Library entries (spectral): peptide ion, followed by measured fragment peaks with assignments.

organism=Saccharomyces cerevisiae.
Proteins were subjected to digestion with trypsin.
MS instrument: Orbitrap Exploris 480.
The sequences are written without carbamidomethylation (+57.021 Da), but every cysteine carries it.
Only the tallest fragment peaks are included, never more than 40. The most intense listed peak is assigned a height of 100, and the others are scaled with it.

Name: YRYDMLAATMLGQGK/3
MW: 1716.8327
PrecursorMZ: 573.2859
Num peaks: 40
129.1021 12 y1-H2O+
130.0865 8 y1-NH3+
136.0759 5 Imm-Y
147.1128 15 y1+
183.1494 100
183.1681 4
211.1443 31
212.2347 12
212.2588 6
243.1340 6
262.1199 6
302.3443 9
317.2170 9
339.1660 5
340.1855 16
357.1748 6
377.1482 5
389.2149 12 y4+
432.2460 10
490.2303 4
502.2990 14 y5+
579.3108 8
598.2621 12 b4+
619.2846 5
633.3422 6 y6+
690.3028 6
693.3543 15
729.2995 14 b5+
734.3848 5 y7+
806.4329 19
829.4110 5
842.3807 8 b6+
843.3977 5
913.4296 5 b7+
917.4720 9
918.4619 4
935.4796 57
1048.5724 24
1049.5588 8
1151.0973 4
Conf.: 0.99

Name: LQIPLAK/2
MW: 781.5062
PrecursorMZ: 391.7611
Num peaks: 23
109.2841 3
120.0811 5
131.1180 9
147.1123 4 y1+
149.0235 100
162.0335 2
167.0345 11
183.1494 4
204.3260 3
205.1948 3
208.0951 3
211.1435 4
218.1508 8 y2+
242.1506 15 b2+
244.0838 3
282.1812 7 int PLA
302.3512 9
334.8897 2
374.7910 2
428.2866 21 y4+
541.3713 8 y5+
652.4031 7 y6-NH3+
732.7563 2
Conf.: 0.98